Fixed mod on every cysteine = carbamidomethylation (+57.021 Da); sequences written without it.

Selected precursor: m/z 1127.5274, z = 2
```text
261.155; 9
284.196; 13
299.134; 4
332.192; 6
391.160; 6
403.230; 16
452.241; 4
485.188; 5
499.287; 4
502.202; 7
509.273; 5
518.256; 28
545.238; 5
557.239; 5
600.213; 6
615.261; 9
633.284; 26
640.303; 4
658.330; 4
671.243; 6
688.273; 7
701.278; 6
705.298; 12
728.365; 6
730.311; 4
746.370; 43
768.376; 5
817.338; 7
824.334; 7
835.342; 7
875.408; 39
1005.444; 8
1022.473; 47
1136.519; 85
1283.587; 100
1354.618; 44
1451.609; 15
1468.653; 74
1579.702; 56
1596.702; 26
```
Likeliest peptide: GLIADGMQNAFNFELDDAANK (prob. 99%)
Chemical formula: C97H148N26O34S
Theoretical neutral mass: 2253.0372 Da
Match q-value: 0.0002
Source protein: Probable acetate kinase (PPAR00522_LOCUS19293, A0A7S0VF08)
Residues: 351-371
Residues the ladder does not order: G1-I3, A4-M7, N20-K21
Ion assignments: 261.16 [y2], 332.19 [y3], 403.23 [y4], 518.26 [y5], 633.28 [y6], 746.37 [y7], 875.41 [y8], 1022.47 [y9], 1136.52 [y10], 1283.59 [y11], 1354.62 [y12], 1468.65 [y13], 1596.70 [y14], 284.20 [b3], 658.33 [b7], 615.26 [y6-H2O], 728.37 [y7-H2O], 1005.44 [y9-NH3], 1579.70 [y14-NH3], 509.27 [b6-H2O], 640.30 [b7-H2O], 768.38 [b8-H2O], 391.16 [internal NFE]

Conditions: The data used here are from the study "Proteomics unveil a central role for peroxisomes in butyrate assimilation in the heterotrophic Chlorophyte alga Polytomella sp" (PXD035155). The analysed material came from Polytomella sp. SAG 198.80. Digestion: trypsin. Spectra were acquired on Q Exactive HF.